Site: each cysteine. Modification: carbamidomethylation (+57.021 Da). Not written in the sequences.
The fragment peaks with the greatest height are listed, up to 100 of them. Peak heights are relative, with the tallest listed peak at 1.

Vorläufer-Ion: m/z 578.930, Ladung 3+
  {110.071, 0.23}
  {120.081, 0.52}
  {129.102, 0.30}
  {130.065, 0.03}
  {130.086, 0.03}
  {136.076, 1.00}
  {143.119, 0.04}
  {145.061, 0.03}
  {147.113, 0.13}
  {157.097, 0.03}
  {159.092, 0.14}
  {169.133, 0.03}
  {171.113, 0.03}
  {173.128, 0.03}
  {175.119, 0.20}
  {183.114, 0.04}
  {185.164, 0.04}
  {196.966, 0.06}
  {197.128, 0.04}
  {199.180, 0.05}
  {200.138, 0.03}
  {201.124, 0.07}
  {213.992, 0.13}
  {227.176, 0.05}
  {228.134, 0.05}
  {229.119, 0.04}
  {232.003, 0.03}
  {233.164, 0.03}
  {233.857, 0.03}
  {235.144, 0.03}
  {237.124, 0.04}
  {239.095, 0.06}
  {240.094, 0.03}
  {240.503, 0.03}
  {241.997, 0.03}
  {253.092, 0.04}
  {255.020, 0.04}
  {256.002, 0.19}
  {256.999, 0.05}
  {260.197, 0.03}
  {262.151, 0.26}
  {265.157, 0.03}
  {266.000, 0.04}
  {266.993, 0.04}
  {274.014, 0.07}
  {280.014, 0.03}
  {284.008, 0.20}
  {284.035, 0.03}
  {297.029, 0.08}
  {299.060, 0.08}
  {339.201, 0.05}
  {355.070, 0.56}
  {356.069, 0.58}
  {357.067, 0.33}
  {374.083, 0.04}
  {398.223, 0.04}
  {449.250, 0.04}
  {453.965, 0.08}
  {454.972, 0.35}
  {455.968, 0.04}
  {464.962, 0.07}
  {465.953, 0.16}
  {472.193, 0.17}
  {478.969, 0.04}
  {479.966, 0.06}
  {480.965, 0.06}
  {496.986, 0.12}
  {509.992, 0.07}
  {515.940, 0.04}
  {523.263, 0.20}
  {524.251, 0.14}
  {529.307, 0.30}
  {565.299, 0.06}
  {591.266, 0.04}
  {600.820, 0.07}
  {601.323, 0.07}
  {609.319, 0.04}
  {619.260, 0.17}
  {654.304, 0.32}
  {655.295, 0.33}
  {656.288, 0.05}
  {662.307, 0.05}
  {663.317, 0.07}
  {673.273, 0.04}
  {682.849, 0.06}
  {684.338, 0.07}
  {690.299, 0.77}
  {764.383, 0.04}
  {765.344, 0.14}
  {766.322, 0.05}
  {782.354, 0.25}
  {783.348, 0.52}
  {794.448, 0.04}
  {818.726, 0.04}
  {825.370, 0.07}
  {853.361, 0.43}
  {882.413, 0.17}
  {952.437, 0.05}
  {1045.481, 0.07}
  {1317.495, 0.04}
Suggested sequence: HGNYFAYVQ(deam)MFNSR 75%; else HGNYFAYVQMFN(deam)SR 20%
Protein match: Nucleolar protein 11 (NOL11, Q9H8H0) | Observed mass: 1733.768 Da
Explained peaks for the first candidate:
136.076,immonium Y
690.299,b6
120.081,immonium F
783.348,y6
853.361,b7
654.304,y5
262.151,y2
110.071,immonium H
523.263,y4
175.119,y1
882.413,y7
472.193,b4
619.260,b5
765.344,y6-H2O
201.124,int. VQ(deam)-CO
1045.481,y8
825.370,a7
766.322,y6-NH3
952.437,b8
662.307,a6
673.273,b6-NH3
591.266,a5
229.119,int. VQ(deam)

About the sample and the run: Derived from Homo sapiens. The peptides come from proteins digested with trypsin. The data were collected using HCD fragmentation.